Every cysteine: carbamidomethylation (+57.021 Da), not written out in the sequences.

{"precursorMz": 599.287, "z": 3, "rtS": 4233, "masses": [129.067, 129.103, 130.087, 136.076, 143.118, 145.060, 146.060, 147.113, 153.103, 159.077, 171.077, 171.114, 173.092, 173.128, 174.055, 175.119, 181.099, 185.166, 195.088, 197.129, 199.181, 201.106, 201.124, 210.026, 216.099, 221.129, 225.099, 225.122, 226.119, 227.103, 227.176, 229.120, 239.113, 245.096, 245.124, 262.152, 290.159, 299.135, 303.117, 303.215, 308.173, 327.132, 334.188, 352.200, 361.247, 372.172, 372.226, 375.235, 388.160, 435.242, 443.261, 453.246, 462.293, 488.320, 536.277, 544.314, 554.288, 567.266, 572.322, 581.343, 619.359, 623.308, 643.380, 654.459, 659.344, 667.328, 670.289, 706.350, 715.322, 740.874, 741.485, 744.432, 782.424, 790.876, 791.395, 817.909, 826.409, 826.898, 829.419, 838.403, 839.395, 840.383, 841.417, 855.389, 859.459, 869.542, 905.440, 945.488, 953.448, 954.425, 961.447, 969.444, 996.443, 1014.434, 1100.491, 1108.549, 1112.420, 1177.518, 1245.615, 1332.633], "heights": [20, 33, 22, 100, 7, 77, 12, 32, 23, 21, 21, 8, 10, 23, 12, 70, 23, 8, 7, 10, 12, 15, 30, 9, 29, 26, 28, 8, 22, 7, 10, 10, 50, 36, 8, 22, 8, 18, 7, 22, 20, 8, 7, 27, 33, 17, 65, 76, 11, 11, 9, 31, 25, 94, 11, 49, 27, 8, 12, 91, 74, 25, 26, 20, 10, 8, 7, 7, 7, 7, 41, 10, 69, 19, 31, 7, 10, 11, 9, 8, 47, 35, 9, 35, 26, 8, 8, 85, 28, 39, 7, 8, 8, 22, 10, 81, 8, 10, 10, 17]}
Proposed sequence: SGATFSHYYYMILSR, probability 99%
PTMs: none | Chemical formula: C83H118N20O23S | Intensity explained: 38% | Bonds covered: 12 of 14 | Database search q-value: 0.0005 | Observed mass: 1794.839 Da | Order taken from the database: S1-G2, T4-F5
Interpreted peaks: 175.119 -> y1; 262.152 -> y2; 375.235 -> y3; 488.320 -> y4; 619.359 -> y5; 782.424 -> y6; 945.488 -> y7; 1108.549 -> y8; 1245.615 -> y9; 623.308 -> y9²⁺; 1332.633 -> y10; 790.876 -> y12²⁺; 826.409 -> y13²⁺; 145.060 -> b2; 216.099 -> b3; 1014.434 -> b9; 1177.518 -> b10; 245.124 -> y2-NH3; 299.135 -> b4-H2O; 670.289 -> b7-H2O; 388.160 -> int. SHY; 136.076 -> Imm-Y

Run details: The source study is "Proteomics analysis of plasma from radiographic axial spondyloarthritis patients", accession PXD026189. The sample analysed here came from Homo sapiens. Recorded for this sample: material: depleted plasma; treatment: adalimumab; clinical group: axial spondyloarthritis, non-responder. Cleaved with trypsin. The spectra were recorded on Q Exactive HF.